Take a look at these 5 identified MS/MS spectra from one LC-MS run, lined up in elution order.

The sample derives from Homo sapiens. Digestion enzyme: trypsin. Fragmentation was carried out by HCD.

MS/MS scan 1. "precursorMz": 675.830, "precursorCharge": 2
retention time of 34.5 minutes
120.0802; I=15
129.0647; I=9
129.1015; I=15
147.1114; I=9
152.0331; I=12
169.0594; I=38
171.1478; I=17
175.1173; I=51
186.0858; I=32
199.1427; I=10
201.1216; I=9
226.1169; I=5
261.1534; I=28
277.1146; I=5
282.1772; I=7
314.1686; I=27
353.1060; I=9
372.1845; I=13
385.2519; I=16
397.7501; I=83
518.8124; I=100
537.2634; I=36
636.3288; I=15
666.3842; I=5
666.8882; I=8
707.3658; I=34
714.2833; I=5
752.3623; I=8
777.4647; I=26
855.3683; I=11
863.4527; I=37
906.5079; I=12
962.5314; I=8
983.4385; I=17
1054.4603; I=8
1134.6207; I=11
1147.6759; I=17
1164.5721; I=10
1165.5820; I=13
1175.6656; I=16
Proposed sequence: GQSDVGVAVFENK selected as M+1 (confidence 0.90)
Theoretical neutral mass: 1348.6623 Da
Peak identities: y1 147.1114 | y2 261.1534 | y4 537.2634 | y5 636.3288 | y6 707.3658 | y8 863.4527 | y11 1164.5721 | b2 186.0858 | y1-18 129.1015 | y3-18 372.1845 | b2-17 169.0594 | imm. F 120.0802 | y11 isotope 1165.5820

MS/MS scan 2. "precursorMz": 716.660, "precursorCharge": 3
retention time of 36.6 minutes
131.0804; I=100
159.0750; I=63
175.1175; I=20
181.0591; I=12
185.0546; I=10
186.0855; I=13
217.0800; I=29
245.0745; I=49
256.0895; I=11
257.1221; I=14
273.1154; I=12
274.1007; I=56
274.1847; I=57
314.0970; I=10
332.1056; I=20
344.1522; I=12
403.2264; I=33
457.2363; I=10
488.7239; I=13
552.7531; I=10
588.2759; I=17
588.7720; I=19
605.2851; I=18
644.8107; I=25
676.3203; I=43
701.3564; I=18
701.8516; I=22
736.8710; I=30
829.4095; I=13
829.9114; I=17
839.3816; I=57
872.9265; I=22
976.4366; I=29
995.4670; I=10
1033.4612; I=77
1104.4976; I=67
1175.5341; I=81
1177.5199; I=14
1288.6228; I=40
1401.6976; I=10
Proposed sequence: SADESGQALLAAGHYASDEVR selected as M+1 (confidence 0.85)
Theoretical neutral mass: 2145.9927 Da
From protein: Spectrin alpha chain, non-erythrocytic 1 (SPTAN1, Q13813)
Peak identities: y1 175.1175 | y2 274.1847 | y3 403.2264 | y5 605.2851 | y6 676.3203 | y7 839.3816 | y8 976.4366 | y8^2 488.7239 | y9 1033.4612 | y10 1104.4976 | y10^2 552.7531 | y11 1175.5341 | y11^2 588.2759 | y12 1288.6228 | y12^2 644.8107 | y13 1401.6976 | y13^2 701.3564 | y14^2 736.8710 | y16^2 829.4095 | y17^2 872.9265 | b2 159.0750 | b3 274.1007 | b3-18 256.0895 | a2 131.0804 | int. GQ 186.0855 | int. ES 217.0800 | int. DE 245.0745 | int. GQA 257.1221 | int. SGQ 273.1154 | int. DES-18 314.0970 | int. DES 332.1056 | int. SGQA 344.1522 | y11^2 isotope 588.7720 | y13^2 isotope 701.8516 | y16^2 isotope 829.9114

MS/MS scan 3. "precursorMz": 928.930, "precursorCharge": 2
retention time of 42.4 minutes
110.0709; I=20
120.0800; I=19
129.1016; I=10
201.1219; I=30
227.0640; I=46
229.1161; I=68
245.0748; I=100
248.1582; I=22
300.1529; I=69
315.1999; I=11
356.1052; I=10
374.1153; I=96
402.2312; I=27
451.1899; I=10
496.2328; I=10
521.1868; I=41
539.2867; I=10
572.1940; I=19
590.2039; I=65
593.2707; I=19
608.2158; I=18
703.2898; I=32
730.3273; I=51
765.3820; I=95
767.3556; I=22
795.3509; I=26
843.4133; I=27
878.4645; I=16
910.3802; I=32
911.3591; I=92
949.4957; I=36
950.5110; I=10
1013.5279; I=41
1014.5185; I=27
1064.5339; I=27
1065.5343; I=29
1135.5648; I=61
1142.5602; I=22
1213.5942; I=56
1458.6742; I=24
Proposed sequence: [Carbamyl]-SDEFSLADALPEHSPAK (confidence 0.99)
Theoretical neutral mass: 1855.8588 Da
From protein: MAPK-interacting and spindle-stabilizing protein-like (MAPK1IP1L, Q8NDC0)
Peak identities: y3 315.1999 | y4 402.2312 | y5 539.2867 | y7 765.3820 | y8 878.4645 | y9 949.4957 | y10 1064.5339 | y11 1135.5648 | y1-18 129.1016 | y2-17 201.1219 | int. LAD 300.1529 | int. PEHS 451.1899 | imm. H 110.0709 | imm. F 120.0800 | y10 isotope 1065.5343

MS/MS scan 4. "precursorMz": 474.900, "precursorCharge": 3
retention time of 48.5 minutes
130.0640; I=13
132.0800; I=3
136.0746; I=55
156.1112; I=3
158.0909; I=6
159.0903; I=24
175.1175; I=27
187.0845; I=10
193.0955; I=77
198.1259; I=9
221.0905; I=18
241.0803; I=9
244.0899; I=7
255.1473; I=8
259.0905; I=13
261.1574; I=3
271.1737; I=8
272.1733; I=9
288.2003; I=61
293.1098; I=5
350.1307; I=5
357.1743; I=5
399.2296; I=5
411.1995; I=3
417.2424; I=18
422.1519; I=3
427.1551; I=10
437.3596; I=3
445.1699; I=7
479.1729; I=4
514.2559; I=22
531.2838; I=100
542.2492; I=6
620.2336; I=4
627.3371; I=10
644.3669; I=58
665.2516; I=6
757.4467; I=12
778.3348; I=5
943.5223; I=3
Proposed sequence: GYEEWLLNEIR selected as M+1 (confidence 0.90)
Theoretical neutral mass: 1420.6987 Da
Peak identities: y1 175.1175 | y2 288.2003 | y3 417.2424 | y4 531.2838 | y5 644.3669 | y6 757.4467 | y7 943.5223 | b2 221.0905 | b3 350.1307 | b4 479.1729 | b5 665.2516 | b6 778.3348 | y1-17 158.0909 | y2-17 271.1737 | y3-18 399.2296 | y4-17 514.2559 | y5-17 627.3371 | a2 193.0955 | int. EE-18 241.0803 | int. NE 244.0899 | int. EE 259.0905 | int. YE 293.1098 | int. LNE 357.1743 | int. YEE 422.1519 | int. EEW-18 427.1551 | int. EEW 445.1699 | imm. Y 136.0746 | imm. W 159.0903

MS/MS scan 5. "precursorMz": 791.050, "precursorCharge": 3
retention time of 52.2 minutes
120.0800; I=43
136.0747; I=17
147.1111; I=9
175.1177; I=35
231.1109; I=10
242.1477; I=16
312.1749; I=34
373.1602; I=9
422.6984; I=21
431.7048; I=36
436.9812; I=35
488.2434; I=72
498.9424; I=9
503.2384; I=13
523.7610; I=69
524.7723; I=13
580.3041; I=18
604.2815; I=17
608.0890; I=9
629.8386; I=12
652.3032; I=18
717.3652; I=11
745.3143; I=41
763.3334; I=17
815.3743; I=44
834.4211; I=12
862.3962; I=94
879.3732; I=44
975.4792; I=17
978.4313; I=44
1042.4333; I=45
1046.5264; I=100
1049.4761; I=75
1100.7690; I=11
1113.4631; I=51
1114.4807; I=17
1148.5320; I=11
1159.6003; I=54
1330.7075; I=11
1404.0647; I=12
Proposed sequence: RNEFESVLALVAYYQM[Oxidation]EHR (confidence 0.99)
Theoretical neutral mass: 2370.1427 Da
From protein: NCK-interacting protein with SH3 domain (NCKIPSD, Q9NZQ3)
Peak identities: y1 175.1177 | y2 312.1749 | y6 879.3732 | y7 1042.4333 | y8 1113.4631 | b6 763.3334 | b7 862.3962 | b7^2 431.7048 | b8 975.4792 | b8^2 488.2434 | b9 1046.5264 | b9^2 523.7610 | b10 1159.6003 | b10^2 580.3041 | b11^2 629.8386 | y6-64 815.3743 | y7-64 978.4313 | y8-64 1049.4761 | y9-64 1148.5320 | b6-18 745.3143 | b6-18^2 373.1602 | b7-18^2 422.6984 | imm. F 120.0800 | imm. Y 136.0747